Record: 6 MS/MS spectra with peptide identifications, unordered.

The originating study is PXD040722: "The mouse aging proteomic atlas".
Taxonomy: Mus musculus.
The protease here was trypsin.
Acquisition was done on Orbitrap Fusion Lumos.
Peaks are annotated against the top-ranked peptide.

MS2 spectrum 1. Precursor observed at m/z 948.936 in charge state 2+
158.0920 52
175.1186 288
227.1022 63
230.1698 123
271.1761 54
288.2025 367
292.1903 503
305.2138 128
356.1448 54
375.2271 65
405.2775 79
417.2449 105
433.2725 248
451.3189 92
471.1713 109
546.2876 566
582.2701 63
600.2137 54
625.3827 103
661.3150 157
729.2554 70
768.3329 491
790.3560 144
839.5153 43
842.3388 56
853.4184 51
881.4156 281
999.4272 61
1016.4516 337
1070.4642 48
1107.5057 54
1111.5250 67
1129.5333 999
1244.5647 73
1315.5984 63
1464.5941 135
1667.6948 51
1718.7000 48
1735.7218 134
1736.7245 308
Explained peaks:
  175.1186 y1
  288.2025 y2
  417.2449 y3
  546.2876 y4
  661.3150 y5
  790.3560 y6
  1016.4516 y8
  1129.5333 y9
  1244.5647 y10
  1315.5984 y11
  1464.5941 y12
  433.2725 b1
  582.2701 b2
  768.3329 b4
  881.4156 b5
  1107.5057 b7
  158.0920 y1-NH3
  271.1761 y2-NH3
  999.4272 y8-NH3
  1111.5250 y9-H2O
  405.2775 a1
  853.4184 a5
  227.1022 internal PE
  356.1448 internal PEE
  471.1713 internal PEED
  600.2137 internal PEEDE
  729.2554 internal PEEDEE
  305.2138 cleaved tag
Call: [+304.2071]-QC[+45.9877]ADLPEEDEELR
Confidence: probable
Measured neutral mass: 1895.857 Da

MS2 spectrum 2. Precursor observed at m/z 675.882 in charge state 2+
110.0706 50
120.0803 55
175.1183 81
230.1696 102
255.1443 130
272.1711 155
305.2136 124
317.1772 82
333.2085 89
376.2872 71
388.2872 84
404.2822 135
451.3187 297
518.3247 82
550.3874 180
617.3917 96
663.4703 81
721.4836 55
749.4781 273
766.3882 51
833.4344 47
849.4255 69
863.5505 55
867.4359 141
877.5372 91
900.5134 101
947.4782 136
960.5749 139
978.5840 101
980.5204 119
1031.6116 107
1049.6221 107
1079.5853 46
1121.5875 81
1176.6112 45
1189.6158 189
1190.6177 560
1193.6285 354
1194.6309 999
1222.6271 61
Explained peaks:
  175.1183 y1
  272.1711 y2
  833.4344 y7
  947.4782 y8
  404.2822 b1
  518.3247 b2
  617.3917 b3
  766.3882 b4
  867.4359 b5
  980.5204 b6
  1079.5853 b7
  255.1443 y2-NH3
  849.4255 b5-H2O
  376.2872 a1
  305.2136 cleaved tag
Call: [+304.2071]-VNVC[+45.9877]TLVPR
Confidence: probable
Measured neutral mass: 1349.749 Da

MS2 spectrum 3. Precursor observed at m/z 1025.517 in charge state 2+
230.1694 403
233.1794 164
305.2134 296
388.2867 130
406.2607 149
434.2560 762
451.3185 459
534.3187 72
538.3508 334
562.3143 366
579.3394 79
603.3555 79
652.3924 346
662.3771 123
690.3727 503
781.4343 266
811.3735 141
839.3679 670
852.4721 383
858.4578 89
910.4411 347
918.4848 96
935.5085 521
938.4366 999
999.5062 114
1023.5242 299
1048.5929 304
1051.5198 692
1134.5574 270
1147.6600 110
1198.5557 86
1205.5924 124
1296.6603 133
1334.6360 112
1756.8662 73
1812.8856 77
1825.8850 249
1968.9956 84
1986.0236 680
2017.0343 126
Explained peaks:
  451.3185 y1
  538.3508 y2
  652.3924 y3
  781.4343 y4
  852.4721 y5
  999.5062 y6
  434.2560 b1
  562.3143 b2
  690.3727 b3
  839.3679 b4
  938.4366 b5
  1051.5198 b6
  1198.5557 b7
  935.5085 y6-CH4SO
  1048.5929 y7-CH4SO
  1147.6600 y8-CH4SO
  1296.6603 y9-CH4SO
  1134.5574 b7-CH4SO
  1205.5924 b8-CH4SO
  1334.6360 b9-CH4SO
  406.2607 a1
  534.3187 a2
  662.3771 a3
  811.3735 a4
  910.4411 a5
  1023.5242 a6
  305.2134 cleaved tag
Call: [+304.2071]-EQQC[+45.9877]VIM[+15.9949]AENSK[+304.2071]
Confidence: probable
Measured neutral mass: 2049.019 Da

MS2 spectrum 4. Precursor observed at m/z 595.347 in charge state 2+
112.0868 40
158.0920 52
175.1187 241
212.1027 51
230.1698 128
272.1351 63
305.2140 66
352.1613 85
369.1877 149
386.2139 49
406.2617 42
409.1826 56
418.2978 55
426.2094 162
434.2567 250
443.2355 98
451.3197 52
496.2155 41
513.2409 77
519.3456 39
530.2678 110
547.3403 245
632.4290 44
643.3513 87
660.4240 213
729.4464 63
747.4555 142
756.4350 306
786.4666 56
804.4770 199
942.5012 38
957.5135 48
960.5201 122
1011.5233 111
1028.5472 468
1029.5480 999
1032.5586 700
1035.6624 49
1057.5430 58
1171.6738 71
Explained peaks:
  175.1187 y1
  386.2139 y3
  443.2355 y4
  530.2678 y5
  643.3513 y6
  756.4350 y7
  434.2567 b1
  547.3403 b2
  660.4240 b3
  747.4555 b4
  804.4770 b5
  158.0920 y1-NH3
  272.1351 y2-NH3
  369.1877 y3-NH3
  426.2094 y4-NH3
  513.2409 y5-NH3
  729.4464 b4-H2O
  786.4666 b5-H2O
  406.2617 a1
  519.3456 a2
  632.4290 a3
  212.1027 internal PN
  112.0868 R-NH3 immonium
  305.2140 cleaved tag
Call: [TMTpro]-ELLSGPNR
Confidence: secure
PTMs: a TMTpro tag on the N-terminus
Elemental formula: C45[13C]7H89N13[15N]2O16
Monoisotopic mass: 1188.6787 Da
Matched intensity: 48%
Bond coverage: 6 of 7
Measured neutral mass: 1188.679 Da
Order not shown by the fragments: P6-N7

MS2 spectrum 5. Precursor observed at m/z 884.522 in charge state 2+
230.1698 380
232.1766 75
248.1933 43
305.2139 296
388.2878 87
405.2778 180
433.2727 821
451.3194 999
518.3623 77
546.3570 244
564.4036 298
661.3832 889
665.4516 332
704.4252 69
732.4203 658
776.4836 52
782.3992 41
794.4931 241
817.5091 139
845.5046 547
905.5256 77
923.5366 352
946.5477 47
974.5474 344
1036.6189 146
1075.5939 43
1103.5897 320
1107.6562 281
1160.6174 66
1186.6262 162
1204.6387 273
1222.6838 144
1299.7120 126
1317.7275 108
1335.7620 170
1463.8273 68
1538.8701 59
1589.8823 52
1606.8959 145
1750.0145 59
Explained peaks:
  451.3194 y1
  564.4036 y2
  665.4516 y3
  794.4931 y4
  923.5366 y5
  1036.6189 y6
  1107.6562 y7
  1222.6838 y8
  1335.7620 y9
  433.2727 b1
  546.3570 b2
  661.3832 b3
  732.4203 b4
  845.5046 b5
  974.5474 b6
  1103.5897 b7
  1204.6387 b8
  1317.7275 b9
  776.4836 y4-H2O
  905.5256 y5-H2O
  1186.6262 b8-H2O
  1299.7120 b9-H2O
  405.2778 a1
  518.3623 a2
  704.4252 a4
  817.5091 a5
  946.5477 a6
  1075.5939 a7
  305.2139 cleaved tag
Call: [TMTpro]-QLDAIEETIK[TMTpro]
Confidence: secure
PTMs: a TMTpro tag on the N-terminus and a TMTpro tag on K10
Elemental formula: C66[13C]14H136N14[15N]4O25
Monoisotopic mass: 1767.0275 Da
Matched intensity: 89%
Bond coverage: 9 of 9
Measured neutral mass: 1767.029 Da
Order not shown by the fragments: none

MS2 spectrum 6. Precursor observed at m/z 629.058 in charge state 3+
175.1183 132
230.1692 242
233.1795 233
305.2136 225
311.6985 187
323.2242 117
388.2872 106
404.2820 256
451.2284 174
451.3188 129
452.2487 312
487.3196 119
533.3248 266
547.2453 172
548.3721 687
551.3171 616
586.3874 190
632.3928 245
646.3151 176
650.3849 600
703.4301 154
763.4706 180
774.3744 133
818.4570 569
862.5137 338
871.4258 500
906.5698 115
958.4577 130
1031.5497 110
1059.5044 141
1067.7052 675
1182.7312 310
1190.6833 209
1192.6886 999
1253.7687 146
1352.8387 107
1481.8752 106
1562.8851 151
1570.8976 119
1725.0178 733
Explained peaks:
  451.3188 y1
  548.3721 y2
  1067.7052 y4
  1182.7312 y5
  1253.7687 y6
  1352.8387 y7
  1481.8752 y8
  404.2820 b1
  533.3248 b2
  632.3928 b3
  703.4301 b4
  818.4570 b5
  305.2136 cleaved tag
Call: [TMTpro]-VEVADSK[TMTpro]PK[TMTpro]
Confidence: secure
PTMs: a TMTpro tag on the N-terminus, a TMTpro tag on K7 and a TMTpro tag on K9
Elemental formula: C66[13C]21H148N14[15N]6O24
Monoisotopic mass: 1884.1502 Da
Matched intensity: 35%
Bond coverage: 7 of 8
Measured neutral mass: 1884.152 Da
Order not shown by the fragments: S6-K7